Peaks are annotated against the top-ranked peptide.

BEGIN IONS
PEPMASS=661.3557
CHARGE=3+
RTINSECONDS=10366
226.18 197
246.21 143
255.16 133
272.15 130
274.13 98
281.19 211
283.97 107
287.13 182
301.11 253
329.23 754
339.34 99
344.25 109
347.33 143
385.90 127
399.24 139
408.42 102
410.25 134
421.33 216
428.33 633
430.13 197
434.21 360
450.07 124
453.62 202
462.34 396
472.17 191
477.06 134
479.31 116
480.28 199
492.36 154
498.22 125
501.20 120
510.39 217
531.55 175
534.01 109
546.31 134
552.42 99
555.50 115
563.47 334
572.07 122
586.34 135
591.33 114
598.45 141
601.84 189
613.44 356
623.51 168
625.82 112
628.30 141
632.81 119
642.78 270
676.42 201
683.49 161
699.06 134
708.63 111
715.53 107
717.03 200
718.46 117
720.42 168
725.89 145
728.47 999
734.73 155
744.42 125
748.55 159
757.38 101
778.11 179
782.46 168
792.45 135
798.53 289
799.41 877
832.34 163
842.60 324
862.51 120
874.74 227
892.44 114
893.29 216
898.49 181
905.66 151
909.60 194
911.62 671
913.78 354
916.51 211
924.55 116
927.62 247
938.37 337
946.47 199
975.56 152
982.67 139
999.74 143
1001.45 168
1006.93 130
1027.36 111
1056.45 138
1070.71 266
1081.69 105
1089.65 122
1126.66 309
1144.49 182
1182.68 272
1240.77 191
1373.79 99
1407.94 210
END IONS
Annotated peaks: y2 (272.15), y3 (329.23), y4 (428.33), y6 (613.44), y7 (728.47), y8 (799.41), b5 (510.39), b10 (1070.71), y8-NH3 (782.46), b5-H2O (492.36)
Call: APIEVSSILC[Carbamidomethyl]LADNAVGPR
Confidence: fairly high
Modified residues: carbamidomethylation on C10
Elemental formula: C85H144N24O28S
Monoisotopic mass: 1981.0303 Da
Precursor mass error: +7.6 ppm
Share of listed intensity explained: 22%
Bond coverage: 8 of 18
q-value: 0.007
Neutral mass: 1981.045 Da
Residues whose order the peaks leave open: A1-V5, S6-C10, N14-A15, P18-R19

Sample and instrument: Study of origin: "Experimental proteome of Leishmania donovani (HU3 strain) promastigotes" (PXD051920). Organism: Leishmania donovani. Enzyme: trypsin. Analysis was carried out on LTQ Orbitrap Velos. Expect fragment mass errors of up to 0.5 m/z.